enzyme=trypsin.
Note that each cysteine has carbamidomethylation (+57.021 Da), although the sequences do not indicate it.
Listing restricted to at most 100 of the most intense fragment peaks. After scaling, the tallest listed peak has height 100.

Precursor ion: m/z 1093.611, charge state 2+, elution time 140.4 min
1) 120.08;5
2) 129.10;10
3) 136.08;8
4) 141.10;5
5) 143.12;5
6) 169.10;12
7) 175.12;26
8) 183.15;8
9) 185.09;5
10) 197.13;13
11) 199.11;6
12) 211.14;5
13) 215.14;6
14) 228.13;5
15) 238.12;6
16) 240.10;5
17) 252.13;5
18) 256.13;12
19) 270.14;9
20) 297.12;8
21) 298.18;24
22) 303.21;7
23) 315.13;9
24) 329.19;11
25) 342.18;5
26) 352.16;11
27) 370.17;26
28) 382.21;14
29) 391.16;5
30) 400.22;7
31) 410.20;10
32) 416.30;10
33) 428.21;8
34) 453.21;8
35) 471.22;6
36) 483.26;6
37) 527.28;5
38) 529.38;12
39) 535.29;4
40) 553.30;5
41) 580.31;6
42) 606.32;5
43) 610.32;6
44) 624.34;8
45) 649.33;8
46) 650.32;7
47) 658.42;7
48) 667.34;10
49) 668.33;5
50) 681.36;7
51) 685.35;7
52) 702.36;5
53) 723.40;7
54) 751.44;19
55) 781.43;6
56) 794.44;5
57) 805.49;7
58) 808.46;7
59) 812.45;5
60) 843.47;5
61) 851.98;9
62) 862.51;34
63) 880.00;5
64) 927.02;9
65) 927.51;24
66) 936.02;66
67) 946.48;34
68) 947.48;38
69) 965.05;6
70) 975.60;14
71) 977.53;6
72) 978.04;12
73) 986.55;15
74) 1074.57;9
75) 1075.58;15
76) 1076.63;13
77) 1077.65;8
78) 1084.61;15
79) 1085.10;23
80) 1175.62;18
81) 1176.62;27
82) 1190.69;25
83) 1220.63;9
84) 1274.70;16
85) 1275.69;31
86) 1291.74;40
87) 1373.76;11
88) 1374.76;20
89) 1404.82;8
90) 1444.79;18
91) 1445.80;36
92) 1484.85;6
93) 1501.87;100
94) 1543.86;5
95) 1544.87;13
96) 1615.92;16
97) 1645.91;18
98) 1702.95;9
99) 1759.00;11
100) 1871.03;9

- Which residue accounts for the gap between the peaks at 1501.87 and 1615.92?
  The gap comes to 114.05. The residue that fits is asparagine (N), residue mass 114.04.

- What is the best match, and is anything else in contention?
  ITTPASNPITNTIGFEILKR
Probability: 0.99

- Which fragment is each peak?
  - 1501.87: y13
- 936.02: y17++
- 1291.74: y11
- 862.51: y7
- 175.12: y1
- 370.17: int. PASN
- 1190.69: y10
- 298.18: b3-H2O
- 927.51: y17-NH3++
- 1085.10: prec-NH3++
- 751.44: y13++
- 1615.92: y14
- 986.55: y18++
- 1084.61: prec-H2O++
- 975.60: y8
- 197.13: b2-H2O
- 169.10: int. PA
- 256.13: int. PAS
- 529.38: y4
- 978.04: y18-NH3++
- 416.30: y3
- 667.34: b7-H2O
- 1702.95: y15
- 270.14: int. TPA
- 1871.03: y17
- 851.98: y15++
- 927.02: y17-H2O++
- 1404.82: y12
- 183.15: int. PI-CO
- 685.35: b7
- 303.21: y2
- 658.42: y5
- 808.46: y14++
- 805.49: y6
- 1484.85: y13-NH3
- 977.53: y18-H2O++
- 238.12: int. PAS-H2O
- 580.31: int. PASNPI
- 199.11: int. TP
- 215.14: b2
- 141.10: int. PA-CO
- 211.14: int. PI
- 553.30: b6-H2O
- 252.13: int. TPA-H2O
- 120.08: imm(F)
- 668.33: b7-NH3
- 527.28: int. PITNT
- 843.47: y15-NH3++

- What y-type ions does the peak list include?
  y1, y2, y3, y4, y5, y6, y7, y8, y10, y11, y12, y13, y14, y15, y17 and y18.